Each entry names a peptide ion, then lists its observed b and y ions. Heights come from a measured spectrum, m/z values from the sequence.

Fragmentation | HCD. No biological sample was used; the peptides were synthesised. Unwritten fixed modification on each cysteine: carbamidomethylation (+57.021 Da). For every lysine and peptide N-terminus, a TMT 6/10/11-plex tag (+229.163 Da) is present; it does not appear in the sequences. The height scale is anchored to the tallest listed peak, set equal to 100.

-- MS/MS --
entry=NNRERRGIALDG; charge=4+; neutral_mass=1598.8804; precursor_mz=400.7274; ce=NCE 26
ProductMz,abundance,ion
191.066,31,y2
371.546,7,b7 3+
372.204,9,b4 2+
409.241,12,b8 3+
432.920,100,b9 3+
470.614,59,b10 3+
508.957,98,b11 3+
528.305,12,b6 2+
613.357,8,b8 2+

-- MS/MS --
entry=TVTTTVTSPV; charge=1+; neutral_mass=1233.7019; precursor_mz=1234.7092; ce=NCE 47
ProductMz,abundance,ion
215.139,12,y2
331.218,100,b1
430.286,45,b2
531.334,37,b3
632.382,20,b4
733.429,7,b5

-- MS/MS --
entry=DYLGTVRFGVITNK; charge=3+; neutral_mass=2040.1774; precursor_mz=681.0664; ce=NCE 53
ProductMz,abundance,ion
345.197,100,b1
376.276,21,y1
490.319,10,y2
508.260,44,b2
517.795,2,b7 2+
591.366,11,y3
621.345,19,b3
678.366,22,b4
704.450,3,y4
779.414,14,b5
878.482,3,b6

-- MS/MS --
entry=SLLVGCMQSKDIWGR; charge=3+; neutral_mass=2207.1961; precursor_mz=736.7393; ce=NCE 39
ProductMz,abundance,ion
175.119,42,y1
232.140,19,y2
317.202,57,b1
418.220,21,y3
430.286,70,b2
502.298,2,y6 2+
531.304,100,y4
543.370,79,b3
545.814,4,y7 2+
609.843,2,y8 2+
642.439,38,b4
646.331,11,y5
699.460,21,b5
783.890,11,y11 2+
833.424,6,y12 2+
839.457,28,b11 2+
859.491,15,b6
889.966,4,y13 2+
895.999,2,b12 2+
946.508,4,y14 2+
990.531,15,b7
1003.589,2,y6
1017.549,6,b14 2+
1090.621,4,y7

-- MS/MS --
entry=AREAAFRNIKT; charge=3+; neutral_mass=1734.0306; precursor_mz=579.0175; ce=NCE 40
ProductMz,abundance,ion
120.066,7,y1
293.679,11,b3 2+
301.207,33,b1
329.198,6,b4 2+
364.716,12,b5 2+
430.779,11,y5 2+
438.250,8,b6 2+
457.308,25,b2
477.323,100,y2
504.314,6,y6 2+
516.301,56,b7 2+
539.832,5,y7 2+
575.351,49,y8 2+
586.351,22,b3
590.407,38,y3
629.865,20,b9 2+
639.872,19,y9 2+
657.388,6,b4
704.450,60,y4
717.923,11,y10 2+
728.425,16,b5
875.494,15,b6
1258.722,9,b9

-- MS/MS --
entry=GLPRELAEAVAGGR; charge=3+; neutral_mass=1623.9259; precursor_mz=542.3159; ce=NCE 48
ProductMz,abundance,ion
175.119,44,y1
232.140,5,y2
287.192,40,b1
289.162,17,y3
327.218,18,b4 2+
360.199,34,y4
391.740,10,b5 2+
400.276,100,b2
448.282,5,b6 2+
459.267,21,y5
483.800,15,b7 2+
497.328,2,b3
530.305,41,y6
548.322,67,b8 2+
583.840,28,b9 2+
613.336,7,y12 2+
633.374,8,b10 2+
659.347,21,y7
668.893,2,b11 2+
730.384,27,y8
782.472,2,b5
843.468,16,y9
972.511,11,y10
1095.636,6,b8
1166.673,4,b9

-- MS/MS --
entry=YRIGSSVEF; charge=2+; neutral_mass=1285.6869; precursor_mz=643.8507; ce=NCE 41
ProductMz,abundance,ion
166.086,100,y1
295.129,4,y2
360.224,10,b4 2+
393.234,28,b1
403.740,18,b5 2+
447.256,100,b6 2+
496.790,35,b7 2+
549.335,21,b2
561.311,58,b8 2+
662.419,3,b3
719.440,4,b4
806.472,19,b5
893.504,46,b6
992.573,12,b7
1121.615,7,b8

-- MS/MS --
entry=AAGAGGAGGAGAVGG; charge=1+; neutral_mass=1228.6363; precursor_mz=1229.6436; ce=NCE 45
ProductMz,abundance,ion
232.129,1,y3
301.207,100,b1
372.244,61,b2
429.266,68,b3
500.303,30,b4
557.324,28,b5
614.346,28,b6
685.383,10,b7
742.405,11,b8
799.426,10,b9
870.463,5,b10
927.485,3,b11

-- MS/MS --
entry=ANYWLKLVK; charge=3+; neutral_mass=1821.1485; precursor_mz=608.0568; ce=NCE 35
ProductMz,abundance,ion
301.207,28,b1
376.276,76,y1
415.250,24,b2
473.347,46,y4 2+
475.344,41,y2
529.889,34,y5 2+
578.314,31,b3
588.428,50,y3
617.871,100,b6 2+
622.928,44,y6 2+
674.413,55,b7 2+
704.460,23,y7 2+
723.947,49,b8 2+
761.482,40,y8 2+
764.393,19,b4
877.477,11,b5
945.686,9,y4